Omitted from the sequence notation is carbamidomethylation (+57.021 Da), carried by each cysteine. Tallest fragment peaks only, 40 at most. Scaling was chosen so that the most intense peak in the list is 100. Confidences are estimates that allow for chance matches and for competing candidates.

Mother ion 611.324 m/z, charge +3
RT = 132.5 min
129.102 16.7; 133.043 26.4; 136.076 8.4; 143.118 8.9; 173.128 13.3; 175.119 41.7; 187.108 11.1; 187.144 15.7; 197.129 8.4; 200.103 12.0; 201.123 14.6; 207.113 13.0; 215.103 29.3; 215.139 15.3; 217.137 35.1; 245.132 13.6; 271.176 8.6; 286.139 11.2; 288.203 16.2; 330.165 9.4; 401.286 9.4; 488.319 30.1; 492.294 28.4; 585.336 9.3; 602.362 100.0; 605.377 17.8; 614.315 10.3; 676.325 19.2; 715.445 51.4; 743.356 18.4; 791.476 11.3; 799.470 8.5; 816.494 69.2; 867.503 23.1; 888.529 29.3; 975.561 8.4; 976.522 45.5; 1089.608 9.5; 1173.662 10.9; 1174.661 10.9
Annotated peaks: 133.04: C(cam) immonium, 173.13: int SL-CO, 175.12: y1, 187.11: a2, 187.14: int TL-CO, 197.13: int TL-H2O, 200.10: int AQ, 201.12: int SL, 215.10: b2, 215.14: int TL, 271.18: y2-NH3, 286.14: b3, 288.20: y2, 330.17: int SLE, 401.29: y3, 488.32: y4, 585.34: y5-NH3, 602.36: y5, 614.32: b6, 715.45: y6, 743.36: b7, 799.47: y7-NH3, 816.49: y7, 976.52: y8, 1089.61: y9
Best match: VDAQSLEICTLNSIIR, probability 0.99
Mods: only the fixed ones | Chemical formula: C77H134N22O27S | Calculated monoisotopic mass: 1830.9509 Da | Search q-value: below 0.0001 | Precursor neutral mass: 1830.950 Da

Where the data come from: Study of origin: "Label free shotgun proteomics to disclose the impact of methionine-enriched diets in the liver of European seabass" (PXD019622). The sample under study is from Dicentrarchus labrax. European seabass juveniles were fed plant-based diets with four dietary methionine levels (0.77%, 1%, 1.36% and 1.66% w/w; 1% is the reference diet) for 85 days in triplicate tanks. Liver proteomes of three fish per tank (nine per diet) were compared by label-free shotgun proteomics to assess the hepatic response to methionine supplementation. Peptides were produced with trypsin as the protease. Instrument of acquisition: Q Exactive.